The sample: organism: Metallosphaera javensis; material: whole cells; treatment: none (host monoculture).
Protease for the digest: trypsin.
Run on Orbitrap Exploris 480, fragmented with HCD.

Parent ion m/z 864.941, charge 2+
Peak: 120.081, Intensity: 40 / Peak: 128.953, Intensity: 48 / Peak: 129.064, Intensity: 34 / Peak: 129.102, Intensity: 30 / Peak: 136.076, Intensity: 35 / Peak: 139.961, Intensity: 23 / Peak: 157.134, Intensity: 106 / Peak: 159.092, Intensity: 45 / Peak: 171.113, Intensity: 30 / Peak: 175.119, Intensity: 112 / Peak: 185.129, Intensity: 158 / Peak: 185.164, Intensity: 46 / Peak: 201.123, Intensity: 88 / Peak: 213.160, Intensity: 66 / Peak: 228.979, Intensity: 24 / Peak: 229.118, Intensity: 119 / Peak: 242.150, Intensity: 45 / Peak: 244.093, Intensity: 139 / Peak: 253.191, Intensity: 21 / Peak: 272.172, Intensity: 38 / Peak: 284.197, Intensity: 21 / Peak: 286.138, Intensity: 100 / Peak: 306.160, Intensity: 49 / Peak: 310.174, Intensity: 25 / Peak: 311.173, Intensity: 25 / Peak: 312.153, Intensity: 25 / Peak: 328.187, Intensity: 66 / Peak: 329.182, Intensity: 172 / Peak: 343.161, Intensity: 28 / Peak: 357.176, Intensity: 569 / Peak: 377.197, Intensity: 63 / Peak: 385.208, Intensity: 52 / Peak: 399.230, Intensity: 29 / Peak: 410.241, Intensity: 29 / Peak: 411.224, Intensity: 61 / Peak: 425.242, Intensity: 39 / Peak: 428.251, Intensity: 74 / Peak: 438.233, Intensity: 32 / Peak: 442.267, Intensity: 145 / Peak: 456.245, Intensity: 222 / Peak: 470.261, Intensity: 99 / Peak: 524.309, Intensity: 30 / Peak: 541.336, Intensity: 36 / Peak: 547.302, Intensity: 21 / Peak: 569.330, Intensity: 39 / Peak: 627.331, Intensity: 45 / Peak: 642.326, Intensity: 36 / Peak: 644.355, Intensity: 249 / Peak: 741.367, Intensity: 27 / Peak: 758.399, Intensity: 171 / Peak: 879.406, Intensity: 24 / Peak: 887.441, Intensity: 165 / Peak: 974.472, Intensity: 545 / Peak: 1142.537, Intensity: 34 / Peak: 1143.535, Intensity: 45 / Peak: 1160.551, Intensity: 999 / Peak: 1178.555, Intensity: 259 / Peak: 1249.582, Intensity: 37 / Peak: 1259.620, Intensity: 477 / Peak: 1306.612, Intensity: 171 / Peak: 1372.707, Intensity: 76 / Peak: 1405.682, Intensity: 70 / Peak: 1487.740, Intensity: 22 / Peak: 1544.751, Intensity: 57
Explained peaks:
129.064	int AG
157.134	a2
159.092	imm(W)
171.113	int GL
175.119	y1
185.129	b2
185.164	int IV-CO
201.123	int DI-CO
213.160	int IV
229.118	int DI
242.150	b3
244.093	int EN
286.138	int GDI
306.160	y2
328.187	int DIV
329.182	a4
357.176	b4
377.197	y3
385.208	int GDIV
442.267	a5
470.261	b5
541.336	a6
547.302	y5
569.330	b6
627.331	y6-NH3
644.355	y6
741.367	y7-NH3
758.399	y7
887.441	y8
974.472	y9
1142.537	y10-H2O
1143.535	y10-NH3
1160.551	y10
1259.620	y11
1372.707	y12
1487.740	y13
1544.751	y14
Top hit: IAGDIVWSENPGLAMR
Probability: 0.99
Competing matches: none
Bond coverage: 13 of 15
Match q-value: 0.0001
Residues whose order the peaks leave open: I1-A2, G12-L13